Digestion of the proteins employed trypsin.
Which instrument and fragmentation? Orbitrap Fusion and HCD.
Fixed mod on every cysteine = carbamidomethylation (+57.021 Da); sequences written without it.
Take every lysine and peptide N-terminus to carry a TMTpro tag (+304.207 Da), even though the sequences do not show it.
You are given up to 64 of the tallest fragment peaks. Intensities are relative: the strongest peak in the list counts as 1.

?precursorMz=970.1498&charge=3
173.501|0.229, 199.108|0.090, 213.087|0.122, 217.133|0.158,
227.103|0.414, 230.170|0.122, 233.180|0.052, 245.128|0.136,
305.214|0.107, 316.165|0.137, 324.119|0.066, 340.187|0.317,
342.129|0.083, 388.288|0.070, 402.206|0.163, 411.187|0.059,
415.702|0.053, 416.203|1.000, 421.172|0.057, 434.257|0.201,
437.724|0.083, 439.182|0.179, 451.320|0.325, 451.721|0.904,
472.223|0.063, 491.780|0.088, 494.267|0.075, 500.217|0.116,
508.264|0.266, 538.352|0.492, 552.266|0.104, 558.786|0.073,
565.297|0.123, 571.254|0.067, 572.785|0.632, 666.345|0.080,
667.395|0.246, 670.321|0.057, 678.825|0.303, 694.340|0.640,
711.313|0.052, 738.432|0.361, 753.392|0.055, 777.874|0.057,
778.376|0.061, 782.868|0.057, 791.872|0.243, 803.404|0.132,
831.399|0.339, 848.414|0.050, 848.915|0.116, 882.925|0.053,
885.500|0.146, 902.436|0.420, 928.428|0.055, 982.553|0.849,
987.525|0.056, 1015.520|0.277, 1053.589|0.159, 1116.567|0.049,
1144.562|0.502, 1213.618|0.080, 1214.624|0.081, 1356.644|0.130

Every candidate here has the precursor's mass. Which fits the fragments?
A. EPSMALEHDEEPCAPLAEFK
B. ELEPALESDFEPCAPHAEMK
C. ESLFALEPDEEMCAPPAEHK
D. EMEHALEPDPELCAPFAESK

Option D.

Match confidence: confident
What each peak is: internal EP-28 at 199.11, internal PD at 213.09, internal PF-28 at 217.13, internal EP at 227.10, internal PF at 245.13, whole tag at 305.21, internal APF at 316.17, internal EPD-18 at 324.12, internal LEP at 340.19, internal EPD at 342.13, b4^2+ at 416.20, b1 at 434.26, internal EPDP at 439.18, y1 at 451.32, b5^2+ at 451.72, y6^2+ at 491.78, internal PELC at 500.22, b6^2+ at 508.26, y2 at 538.35, internal PDPEL at 552.27, b2 at 565.30, internal PELCA at 571.25, b7^2+ at 572.79, a3 at 666.35, y3 at 667.40, b9^2+ at 678.83, b3 at 694.34, y4 at 738.43, b11-18^2+ at 782.87, b11^2+ at 791.87, a4 at 803.40, b4 at 831.40, b12^2+ at 848.41, y5 at 885.50, b5 at 902.44, b13^2+ at 928.43, y6 at 982.55, a6 at 987.53, b6 at 1015.52, y7 at 1053.59, a7 at 1116.57, b7 at 1144.56, y8 at 1213.62, y8 13C at 1214.62, b9 at 1356.64